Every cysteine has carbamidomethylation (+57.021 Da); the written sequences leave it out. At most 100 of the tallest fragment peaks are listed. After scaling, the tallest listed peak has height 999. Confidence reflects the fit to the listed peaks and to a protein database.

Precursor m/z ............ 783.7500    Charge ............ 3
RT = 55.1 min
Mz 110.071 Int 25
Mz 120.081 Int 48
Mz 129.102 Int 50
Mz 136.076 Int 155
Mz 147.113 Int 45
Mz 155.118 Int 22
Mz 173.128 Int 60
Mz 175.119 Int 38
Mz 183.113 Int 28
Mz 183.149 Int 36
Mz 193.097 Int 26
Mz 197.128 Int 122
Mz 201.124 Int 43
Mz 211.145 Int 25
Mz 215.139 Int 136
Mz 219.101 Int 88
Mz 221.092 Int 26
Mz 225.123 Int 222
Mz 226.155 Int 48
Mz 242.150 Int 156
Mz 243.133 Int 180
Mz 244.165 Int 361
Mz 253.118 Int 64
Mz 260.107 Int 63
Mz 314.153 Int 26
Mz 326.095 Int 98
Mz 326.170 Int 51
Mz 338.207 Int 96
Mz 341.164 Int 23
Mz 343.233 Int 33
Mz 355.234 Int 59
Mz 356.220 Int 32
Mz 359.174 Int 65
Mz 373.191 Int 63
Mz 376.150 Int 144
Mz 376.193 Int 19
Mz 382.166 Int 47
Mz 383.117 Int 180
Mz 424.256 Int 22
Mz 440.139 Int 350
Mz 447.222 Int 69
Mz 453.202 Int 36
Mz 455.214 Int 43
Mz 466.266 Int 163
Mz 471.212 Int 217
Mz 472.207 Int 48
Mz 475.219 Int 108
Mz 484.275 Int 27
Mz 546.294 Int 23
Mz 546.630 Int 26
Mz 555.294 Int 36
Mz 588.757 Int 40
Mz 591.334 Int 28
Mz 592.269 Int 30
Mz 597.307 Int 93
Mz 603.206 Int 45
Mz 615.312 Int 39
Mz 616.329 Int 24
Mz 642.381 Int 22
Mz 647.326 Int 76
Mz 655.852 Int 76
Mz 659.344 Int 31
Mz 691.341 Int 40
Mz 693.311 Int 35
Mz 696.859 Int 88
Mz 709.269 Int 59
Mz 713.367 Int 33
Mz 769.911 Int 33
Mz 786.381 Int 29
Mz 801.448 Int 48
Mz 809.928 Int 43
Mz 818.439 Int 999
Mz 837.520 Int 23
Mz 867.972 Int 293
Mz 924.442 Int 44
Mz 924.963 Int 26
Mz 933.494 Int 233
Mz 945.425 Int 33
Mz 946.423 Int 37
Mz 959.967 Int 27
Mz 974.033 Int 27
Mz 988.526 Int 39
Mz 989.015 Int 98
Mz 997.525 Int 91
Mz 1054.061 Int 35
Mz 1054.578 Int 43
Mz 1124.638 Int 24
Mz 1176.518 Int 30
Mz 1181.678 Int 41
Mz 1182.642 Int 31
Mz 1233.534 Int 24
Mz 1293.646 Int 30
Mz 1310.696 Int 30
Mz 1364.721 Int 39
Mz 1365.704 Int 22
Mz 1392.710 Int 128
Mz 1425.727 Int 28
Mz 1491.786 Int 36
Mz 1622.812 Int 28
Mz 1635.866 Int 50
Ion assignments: 147.113 = y1 +K; 244.165 = y2 +P; 343.233 = y3 +V; 837.520 = y7; 1124.638 = y10 +ASE; 591.334 = y11++ +G; 1310.696 = y12 +E; 655.852 = y12++; 1425.727 = y13 +D; 713.367 = y13++; 769.911 = y14++ +L; 1635.866 = y15 +P; 818.439 = y15++; 867.972 = y16++ +V; 933.494 = y17++ +M; 997.525 = y18++ +Q; 1054.061 = y19++ +L; 243.133 = b2 +(+42.01)-SL; 356.220 = b3 +L; 484.275 = b4 +Q; 615.312 = b5 +M; 129.102 = y1-H2O; 226.155 = y2-H2O; 809.928 = y15-NH3++; 988.526 = y18-H2O++; 989.015 = y18-NH3++; 225.123 = b2-H2O; 338.207 = b3-H2O; 466.266 = b4-H2O; 597.307 = b5-H2O; 215.139 = a2; 183.149 = internal PL-CO; 197.128 = internal VP; 211.145 = internal PL; 242.150 = internal LQ; 260.107 = internal QM; 326.170 = internal PLD; 355.234 = internal LLQ; 359.174 = internal QMV; 373.191 = internal LQM; 455.214 = internal PLDE
Ranked matches:
1. (+42.01)-SLLQMVPLDEGASERPLQVPK (confidence 99%)
Modifications: acetylation on the N-terminus; Formula: C103H173N27O33S; Calculated mass: 2348.2410 Da; Precursor neutral mass: 2348.228 Da; Residues the ladder does not order: S1-L2, A12-E14, R15-Q18

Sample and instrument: organism=Homo sapiens. Proteins were subjected to digestion with trypsin. The spectra were recorded with HCD fragmentation.